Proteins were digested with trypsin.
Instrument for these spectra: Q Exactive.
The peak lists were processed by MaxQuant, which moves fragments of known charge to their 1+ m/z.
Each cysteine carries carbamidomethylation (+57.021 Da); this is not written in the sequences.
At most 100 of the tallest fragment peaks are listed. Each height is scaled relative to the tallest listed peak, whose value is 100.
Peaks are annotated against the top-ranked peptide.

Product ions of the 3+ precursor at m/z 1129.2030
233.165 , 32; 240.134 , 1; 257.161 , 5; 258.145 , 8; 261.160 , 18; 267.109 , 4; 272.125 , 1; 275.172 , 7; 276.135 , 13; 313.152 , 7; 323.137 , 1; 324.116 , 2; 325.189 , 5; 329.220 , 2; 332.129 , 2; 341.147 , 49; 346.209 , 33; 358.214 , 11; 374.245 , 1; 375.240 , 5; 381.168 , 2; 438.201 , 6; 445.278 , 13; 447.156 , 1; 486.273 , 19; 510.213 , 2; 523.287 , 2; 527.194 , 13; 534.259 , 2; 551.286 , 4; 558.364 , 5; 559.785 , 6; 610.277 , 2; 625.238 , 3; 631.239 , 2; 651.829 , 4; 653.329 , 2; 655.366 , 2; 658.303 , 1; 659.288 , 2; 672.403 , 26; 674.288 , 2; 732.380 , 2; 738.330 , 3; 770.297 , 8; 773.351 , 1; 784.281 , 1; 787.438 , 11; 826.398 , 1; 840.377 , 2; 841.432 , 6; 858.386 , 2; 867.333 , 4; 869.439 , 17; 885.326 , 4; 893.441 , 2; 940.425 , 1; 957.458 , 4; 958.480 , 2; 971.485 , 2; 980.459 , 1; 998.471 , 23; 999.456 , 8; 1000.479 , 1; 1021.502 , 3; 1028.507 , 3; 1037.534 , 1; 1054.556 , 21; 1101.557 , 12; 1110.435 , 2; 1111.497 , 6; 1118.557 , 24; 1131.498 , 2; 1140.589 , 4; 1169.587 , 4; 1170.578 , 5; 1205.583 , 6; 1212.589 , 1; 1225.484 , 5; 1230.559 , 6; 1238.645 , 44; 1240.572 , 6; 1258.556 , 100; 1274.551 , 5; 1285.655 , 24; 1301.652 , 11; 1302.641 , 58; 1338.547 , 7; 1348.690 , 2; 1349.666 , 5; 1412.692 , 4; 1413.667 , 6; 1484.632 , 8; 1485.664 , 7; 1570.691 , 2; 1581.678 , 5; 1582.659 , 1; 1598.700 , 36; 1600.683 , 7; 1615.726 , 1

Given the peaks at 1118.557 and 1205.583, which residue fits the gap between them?
The spacing comes out at 87.026. That corresponds to serine (S), residue mass 87.032.

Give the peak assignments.
275.172 is y(2) +QK | 346.209 is y(3) +A | 445.278 is y(4) +V | 558.364 is y(5) +L | 672.403 is y(6) +N | 787.438 is y(7) +N(deam) | 1021.502 is y(9) +SM(ox) | 1118.557 is y(10) +P | 559.785 is y(10)(2+) | 1205.583 is y(11) +S | 1302.641 is y(12) +P | 651.829 is y(12)(2+) | 261.160 is b(2) +FI | 374.245 is b(3) +L | 732.380 is b(6) +DGW | 869.439 is b(7) +H | 998.471 is b(8) +E | 1258.556 is b(10) +ME | 1484.632 is b(12) +PE | 1598.700 is b(13) +N | 257.161 is y(2)-H2O | 258.145 is y(2)-NH3 | 1054.556 is y(10)-CH4SO | 1238.645 is y(12)-CH4SO | 1412.692 is y(13)-H2O | 1413.667 is y(13)-NH3 | 980.459 is b(8)-H2O | 1111.497 is b(9)-H2O | 1581.678 is b(13)-NH3 | 233.165 is a(2) | 1230.559 is a(10) | 267.109 is internal-HE | 272.125 is internal-SPS | 276.135 is internal-FQ | 313.152 is internal-QPS | 323.137 is internal-PEN-H2O | 325.189 is internal-NPL | 332.129 is internal-PSM(ox) | 341.147 is internal-PEN | 358.214 is internal-PLF | 381.168 is internal-GWH | 438.201 is internal-PENP | 447.156 is internal-PSM(ox)N(deam) | 486.273 is internal-PLFQ | 510.213 is internal-GWHE | 527.194 is internal-HEME | 551.286 is internal-PENPL | 631.239 is internal-PSPSM(ox)N(deam) | 674.288 is internal-PSM(ox)N(deam)NL

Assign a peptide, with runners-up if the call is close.
1. FILDGWHEMEPENPLFQPSPSM(ox)N(deam)NLVAQK, strong
2. FILDGWHEMEPENPLFQPSPSM(ox)NN(deam)LVAQK, very weak
Localization is not certain.

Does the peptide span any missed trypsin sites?
No missed cleavages.

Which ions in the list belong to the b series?
b2, b3, b6, b7, b8, b10, b12 and b13.

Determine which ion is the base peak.
m/z 1258.556: b(10), the first 10 residues (FILDGWHEME), charge 1+.